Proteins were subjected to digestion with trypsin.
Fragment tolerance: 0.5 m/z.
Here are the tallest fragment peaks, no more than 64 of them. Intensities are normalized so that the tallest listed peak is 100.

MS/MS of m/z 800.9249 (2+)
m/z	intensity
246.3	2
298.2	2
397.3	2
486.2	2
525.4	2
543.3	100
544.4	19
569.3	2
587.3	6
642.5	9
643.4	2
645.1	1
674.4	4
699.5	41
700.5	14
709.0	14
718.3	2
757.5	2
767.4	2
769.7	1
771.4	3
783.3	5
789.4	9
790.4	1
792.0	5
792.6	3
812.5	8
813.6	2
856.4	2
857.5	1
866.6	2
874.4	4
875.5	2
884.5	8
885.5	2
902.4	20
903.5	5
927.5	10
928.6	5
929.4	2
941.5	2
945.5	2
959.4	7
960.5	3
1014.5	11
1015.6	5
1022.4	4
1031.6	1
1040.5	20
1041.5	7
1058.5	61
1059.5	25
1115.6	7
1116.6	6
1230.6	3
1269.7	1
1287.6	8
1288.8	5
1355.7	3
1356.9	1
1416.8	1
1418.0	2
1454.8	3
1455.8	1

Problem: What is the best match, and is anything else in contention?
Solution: ALEGDTSDIGVPSIVK
Certainty: 99%

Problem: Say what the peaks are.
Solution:
ion	m/z
b5	486.2
y5	543.3
y5 isotope	544.4
b6-H2O	569.3
b6	587.3
y6	642.5
y6 isotope	643.4
b7	674.4
y7	699.5
y7 isotope	700.5
y14^2+	709.0
b8-H2O	771.4
b8	789.4
b8 isotope	790.4
precursor-H2O^2+	792.0
y8	812.5
y8 isotope	813.6
a9	874.4
b9-H2O	884.5
b9-H2O isotope	885.5
b9	902.4
b9 isotope	903.5
y9	927.5
y9 isotope	928.6
b10-H2O	941.5
b10	959.4
b10 isotope	960.5
y10	1014.5
y10 isotope	1015.6
b11-H2O	1040.5
b11-H2O isotope	1041.5
b11	1058.5
b11 isotope	1059.5
y11	1115.6
y11 isotope	1116.6
y12	1230.6
y13	1287.6
y13 isotope	1288.8
b14	1355.7
b15	1454.8
b15 isotope	1455.8

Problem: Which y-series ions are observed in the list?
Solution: y5, y6, y7, y8, y9, y10, y11, y12, y13 and y14.

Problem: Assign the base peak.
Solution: Ion y5 is the peak at m/z 543.3: the last 5 residues (PSIVK), charge 1+.